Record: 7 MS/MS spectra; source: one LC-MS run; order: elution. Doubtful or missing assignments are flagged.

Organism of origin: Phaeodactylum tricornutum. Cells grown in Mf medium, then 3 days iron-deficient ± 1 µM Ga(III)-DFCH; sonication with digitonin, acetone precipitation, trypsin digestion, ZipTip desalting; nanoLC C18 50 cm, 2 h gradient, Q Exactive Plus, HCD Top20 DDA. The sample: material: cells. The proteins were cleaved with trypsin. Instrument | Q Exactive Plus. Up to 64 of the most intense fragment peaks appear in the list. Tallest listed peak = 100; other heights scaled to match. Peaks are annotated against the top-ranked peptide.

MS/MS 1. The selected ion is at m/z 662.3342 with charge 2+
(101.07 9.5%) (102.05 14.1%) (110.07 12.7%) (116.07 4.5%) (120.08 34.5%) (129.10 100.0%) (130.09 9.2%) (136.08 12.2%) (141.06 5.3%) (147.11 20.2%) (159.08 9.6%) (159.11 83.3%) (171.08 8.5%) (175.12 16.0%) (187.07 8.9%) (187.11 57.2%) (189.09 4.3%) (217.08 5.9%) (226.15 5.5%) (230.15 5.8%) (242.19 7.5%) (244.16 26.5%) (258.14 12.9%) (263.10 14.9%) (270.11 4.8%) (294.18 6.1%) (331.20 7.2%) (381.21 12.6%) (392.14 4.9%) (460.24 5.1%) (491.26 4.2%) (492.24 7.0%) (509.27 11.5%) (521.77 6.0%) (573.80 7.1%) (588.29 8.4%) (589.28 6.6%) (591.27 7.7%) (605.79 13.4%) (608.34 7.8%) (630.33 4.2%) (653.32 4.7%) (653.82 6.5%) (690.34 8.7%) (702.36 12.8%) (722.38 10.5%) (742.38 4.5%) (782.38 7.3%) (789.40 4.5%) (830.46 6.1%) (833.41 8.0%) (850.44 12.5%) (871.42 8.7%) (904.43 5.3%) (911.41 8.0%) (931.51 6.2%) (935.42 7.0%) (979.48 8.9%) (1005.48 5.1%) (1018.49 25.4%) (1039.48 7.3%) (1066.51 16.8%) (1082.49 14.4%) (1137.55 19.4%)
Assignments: 129.10: y(1)-H2O+ | 120.08: F immonium | 244.16: y(2)+ | 147.11: y(1)+ | 263.10: b(2)+ | 102.05: E immonium | 702.36: y(6)+ | 130.09: y(1)-NH3+ | 588.29: y(10)++ | 331.20: y(3)+ | 589.28: y(5)+ | 653.82: parent-NH3++ M+1 | 931.51: y(8)+ | 830.46: y(7)+ | 521.77: y(9)-H2O++ | 226.15: y(2)-H2O+ | 460.24: y(4)+ | 392.14: b(3)+ | 653.32: parent-NH3++
Best candidate: FDETKLEESPK with an M+1 precursor (0.90)

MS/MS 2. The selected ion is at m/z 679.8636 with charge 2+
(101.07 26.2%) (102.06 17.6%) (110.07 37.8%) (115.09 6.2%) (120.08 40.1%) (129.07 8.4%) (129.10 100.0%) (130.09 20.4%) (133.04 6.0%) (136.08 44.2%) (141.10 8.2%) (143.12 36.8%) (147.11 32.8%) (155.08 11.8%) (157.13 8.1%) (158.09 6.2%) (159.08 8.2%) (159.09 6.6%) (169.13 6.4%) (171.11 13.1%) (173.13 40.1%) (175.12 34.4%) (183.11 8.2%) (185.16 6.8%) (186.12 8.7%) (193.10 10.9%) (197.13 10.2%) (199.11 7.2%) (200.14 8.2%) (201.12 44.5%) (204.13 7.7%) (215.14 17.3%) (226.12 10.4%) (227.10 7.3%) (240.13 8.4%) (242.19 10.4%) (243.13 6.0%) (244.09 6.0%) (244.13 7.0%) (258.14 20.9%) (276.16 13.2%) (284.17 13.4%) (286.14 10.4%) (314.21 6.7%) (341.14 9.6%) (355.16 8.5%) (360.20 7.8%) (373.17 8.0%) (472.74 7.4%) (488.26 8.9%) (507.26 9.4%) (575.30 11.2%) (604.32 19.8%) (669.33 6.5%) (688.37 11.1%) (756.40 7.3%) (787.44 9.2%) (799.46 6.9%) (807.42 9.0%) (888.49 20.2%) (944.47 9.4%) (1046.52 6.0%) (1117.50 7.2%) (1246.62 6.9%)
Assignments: 129.10: y(1)-H2O+ | 201.12: b(2)+ | 120.08: F immonium | 173.13: a(2)+ | 110.07: H immonium | 147.11: y(1)+ | 258.14: y(2)-H2O+ | 130.09: y(1)-NH3+ | 102.06: E immonium | 276.16: y(2)+ | 944.47: y(8)+ | 807.42: y(7)+ | 183.11: b(2)-H2O+ | 373.17: y(3)-H2O+ | 472.74: y(8)++ | 756.40: b(7)+ | 314.21: b(3)+
Best candidate: TVLTHGFVLDEK (0.90)

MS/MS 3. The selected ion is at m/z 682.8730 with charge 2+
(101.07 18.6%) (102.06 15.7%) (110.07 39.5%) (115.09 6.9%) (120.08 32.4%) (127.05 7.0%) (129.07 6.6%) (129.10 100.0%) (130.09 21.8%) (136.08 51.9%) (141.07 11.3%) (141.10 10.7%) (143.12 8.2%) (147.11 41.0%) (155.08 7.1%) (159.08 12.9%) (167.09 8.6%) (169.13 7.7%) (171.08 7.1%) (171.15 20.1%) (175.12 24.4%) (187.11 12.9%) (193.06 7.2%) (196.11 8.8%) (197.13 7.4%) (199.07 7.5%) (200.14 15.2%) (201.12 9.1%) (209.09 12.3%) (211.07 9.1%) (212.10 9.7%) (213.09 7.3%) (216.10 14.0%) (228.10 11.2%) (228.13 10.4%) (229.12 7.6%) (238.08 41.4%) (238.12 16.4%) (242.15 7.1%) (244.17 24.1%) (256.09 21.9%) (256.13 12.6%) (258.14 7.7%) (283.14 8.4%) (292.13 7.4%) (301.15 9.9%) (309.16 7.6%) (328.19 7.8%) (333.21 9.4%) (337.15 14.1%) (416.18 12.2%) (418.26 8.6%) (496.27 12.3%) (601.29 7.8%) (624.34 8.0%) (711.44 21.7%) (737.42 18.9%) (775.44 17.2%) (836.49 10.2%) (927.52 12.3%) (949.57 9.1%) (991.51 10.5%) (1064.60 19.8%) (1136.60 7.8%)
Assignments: 129.10: y(1)-H2O+ | 136.08: Y immonium | 147.11: y(1)+ | 130.09: y(1)-NH3+ | 1064.60: y(9)+ | 737.42: y(6)+ | 101.07: Q immonium | 496.27: y(4)+ | 416.18: b(3)+ | 836.49: y(7)+ | 301.15: b(2)+ | 333.21: y(3)+ | 949.57: y(8)+ | 283.14: b(2)-H2O+ | 624.34: y(5)+ | 328.19: internal DLV
Best candidate: [Carbamidomethyl]-DKDLVIQYSVK (0.60) or D[Carbamidomethyl]KDLVIQYSVK (0.10) or something else (0.30)

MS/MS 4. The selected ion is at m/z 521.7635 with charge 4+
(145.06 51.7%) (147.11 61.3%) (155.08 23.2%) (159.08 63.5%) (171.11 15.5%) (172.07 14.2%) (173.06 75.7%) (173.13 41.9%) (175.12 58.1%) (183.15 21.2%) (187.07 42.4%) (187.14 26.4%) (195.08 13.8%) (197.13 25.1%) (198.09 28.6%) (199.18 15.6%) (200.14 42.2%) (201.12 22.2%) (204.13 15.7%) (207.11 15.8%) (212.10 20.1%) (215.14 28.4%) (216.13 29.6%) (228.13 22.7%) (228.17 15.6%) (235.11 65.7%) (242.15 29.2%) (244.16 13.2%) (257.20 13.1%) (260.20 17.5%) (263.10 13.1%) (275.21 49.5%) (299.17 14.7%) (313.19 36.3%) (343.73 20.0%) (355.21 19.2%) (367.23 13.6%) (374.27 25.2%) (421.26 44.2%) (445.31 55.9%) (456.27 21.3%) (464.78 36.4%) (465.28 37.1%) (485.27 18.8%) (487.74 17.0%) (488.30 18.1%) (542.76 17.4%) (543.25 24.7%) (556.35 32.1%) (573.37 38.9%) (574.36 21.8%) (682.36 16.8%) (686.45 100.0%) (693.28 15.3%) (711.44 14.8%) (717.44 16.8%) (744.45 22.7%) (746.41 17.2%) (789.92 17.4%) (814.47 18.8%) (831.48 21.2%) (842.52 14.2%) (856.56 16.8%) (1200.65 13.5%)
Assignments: 686.45: y(6)+ | 173.06: b(2)+ | 147.11: y(1)+ | 445.31: y(4)+ | 145.06: a(2)+ | 275.21: y(2)+ | 573.37: y(5)+ | 313.19: internal LQA | 556.35: y(5)-NH3+ | 374.27: y(3)+ | 343.73: y(6)++ | 789.92: y(14)++ | 746.41: y(13)++ | 856.56: y(8)+ | 682.36: y(12)++ | 299.17: internal QAV | 1200.65: y(11)+ | 257.20: y(2)-H2O+
Best candidate: GDADFSKYGDD[Carbamidomethyl]GILQAVKK (0.35) or GDADFSKYGD[Carbamidomethyl]DGILQAVKK (0.35) or something else (0.30)

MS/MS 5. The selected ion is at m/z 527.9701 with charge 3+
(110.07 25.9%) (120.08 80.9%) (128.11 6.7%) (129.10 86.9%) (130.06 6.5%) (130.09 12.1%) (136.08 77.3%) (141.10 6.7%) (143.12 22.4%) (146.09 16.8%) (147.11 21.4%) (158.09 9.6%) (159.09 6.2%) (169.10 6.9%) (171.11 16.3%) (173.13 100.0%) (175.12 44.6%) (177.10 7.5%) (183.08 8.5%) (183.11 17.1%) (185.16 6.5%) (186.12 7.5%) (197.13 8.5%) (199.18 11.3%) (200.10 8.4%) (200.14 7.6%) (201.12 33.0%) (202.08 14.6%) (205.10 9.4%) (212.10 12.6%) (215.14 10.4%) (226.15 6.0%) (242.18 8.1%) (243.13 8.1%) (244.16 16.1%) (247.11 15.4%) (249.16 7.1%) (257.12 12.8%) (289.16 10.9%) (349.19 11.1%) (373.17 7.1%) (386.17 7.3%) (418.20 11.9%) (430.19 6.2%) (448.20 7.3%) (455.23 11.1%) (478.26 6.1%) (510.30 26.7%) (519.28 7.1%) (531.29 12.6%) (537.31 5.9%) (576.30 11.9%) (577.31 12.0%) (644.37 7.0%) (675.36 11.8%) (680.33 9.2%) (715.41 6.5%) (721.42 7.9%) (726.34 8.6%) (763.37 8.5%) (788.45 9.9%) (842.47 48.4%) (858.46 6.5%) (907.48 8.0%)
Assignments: 842.47: y(8)+ | 175.12: y(1)+ | 257.12: b(2)+ | 531.29: y(5)+ | 418.20: y(4)+ | 289.16: y(3)+ | 158.09: y(1)-NH3+ | 386.17: b(3)+ | 644.37: y(6)+
Best candidate: [Carbamidomethyl]-AQELLKPTLLEGGR (0.60) or AQE[Carbamidomethyl]LLKPTLLEGGR (0.15) or something else (0.25)

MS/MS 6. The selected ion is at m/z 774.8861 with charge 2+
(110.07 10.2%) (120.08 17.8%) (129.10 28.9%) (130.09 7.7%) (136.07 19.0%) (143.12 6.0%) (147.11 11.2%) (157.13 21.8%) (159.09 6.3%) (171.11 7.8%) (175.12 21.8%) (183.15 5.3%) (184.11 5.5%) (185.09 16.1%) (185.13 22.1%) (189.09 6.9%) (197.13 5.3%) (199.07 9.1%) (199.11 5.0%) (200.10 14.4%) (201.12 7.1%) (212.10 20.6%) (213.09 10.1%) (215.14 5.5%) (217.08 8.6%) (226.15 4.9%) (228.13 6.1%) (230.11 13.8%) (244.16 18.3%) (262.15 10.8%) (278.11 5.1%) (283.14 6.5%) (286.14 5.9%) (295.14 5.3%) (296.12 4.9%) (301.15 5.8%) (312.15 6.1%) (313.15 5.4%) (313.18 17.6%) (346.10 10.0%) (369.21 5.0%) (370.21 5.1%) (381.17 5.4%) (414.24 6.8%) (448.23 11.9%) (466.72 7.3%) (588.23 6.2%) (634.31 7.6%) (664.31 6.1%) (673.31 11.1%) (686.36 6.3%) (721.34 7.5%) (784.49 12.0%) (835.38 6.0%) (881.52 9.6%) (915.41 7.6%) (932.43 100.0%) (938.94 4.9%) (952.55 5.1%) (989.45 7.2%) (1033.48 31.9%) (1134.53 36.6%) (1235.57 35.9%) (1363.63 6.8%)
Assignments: 932.43: y(7)+ | 1134.53: y(9)+ | 1235.57: y(10)+ | 1033.48: y(8)+ | 185.13: b(2)+ | 157.13: a(2)+ | 175.12: y(1)+ | 212.10: internal PN | 313.18: b(3)+ | 200.10: internal AQ | 230.11: internal QT | 448.23: y(3)+ | 673.31: y(11)-H2O++ | 262.15: y(2)+ | 171.11: internal TP-CO | 634.31: y(4)+ | 915.41: y(7)-NH3+ | 721.34: y(5)+ | 466.72: y(7)++ | 1363.63: y(11)+ | 414.24: b(4)+ | 283.14: internal AQT-H2O | 159.09: W immonium | 835.38: y(6)+ | 301.15: internal AQT | 184.11: internal PN-CO | 313.15: internal TPN | 295.14: internal TPN-H2O | 199.11: internal TP
Best candidate: LAQTTTPNSWWSR with an M+1 precursor (0.99)

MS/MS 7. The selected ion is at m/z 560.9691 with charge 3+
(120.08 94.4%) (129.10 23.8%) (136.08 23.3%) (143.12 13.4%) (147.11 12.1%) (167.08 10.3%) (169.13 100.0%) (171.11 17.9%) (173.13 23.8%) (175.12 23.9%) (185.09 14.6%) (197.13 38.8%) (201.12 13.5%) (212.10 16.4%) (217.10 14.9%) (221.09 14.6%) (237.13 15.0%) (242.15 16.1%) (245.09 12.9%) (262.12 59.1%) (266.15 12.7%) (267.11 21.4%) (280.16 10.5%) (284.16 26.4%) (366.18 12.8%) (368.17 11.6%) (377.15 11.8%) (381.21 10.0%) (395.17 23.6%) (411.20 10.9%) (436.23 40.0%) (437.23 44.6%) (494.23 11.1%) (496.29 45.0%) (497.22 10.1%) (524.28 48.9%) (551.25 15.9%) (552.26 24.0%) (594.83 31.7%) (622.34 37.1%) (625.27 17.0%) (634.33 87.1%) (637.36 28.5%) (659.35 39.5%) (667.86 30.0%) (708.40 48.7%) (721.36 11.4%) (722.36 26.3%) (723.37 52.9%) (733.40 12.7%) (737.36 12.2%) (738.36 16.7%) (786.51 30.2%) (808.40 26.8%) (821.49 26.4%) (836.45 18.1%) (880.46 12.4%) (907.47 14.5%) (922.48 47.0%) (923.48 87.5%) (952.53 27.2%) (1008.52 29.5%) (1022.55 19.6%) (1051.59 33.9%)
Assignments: 120.08: F immonium | 262.12: b(2)+ | 622.34: y(6)+ | 1008.52: y(10)+ | 808.40: y(8)+ | 175.12: y(1)+ | 738.36: y(7)+ M+1 | 907.47: y(9)+ | 245.09: b(2)-NH3+ | 737.36: y(7)+
Best candidate: FNLPSLTVADGPHGVR with an M+1 precursor (0.90)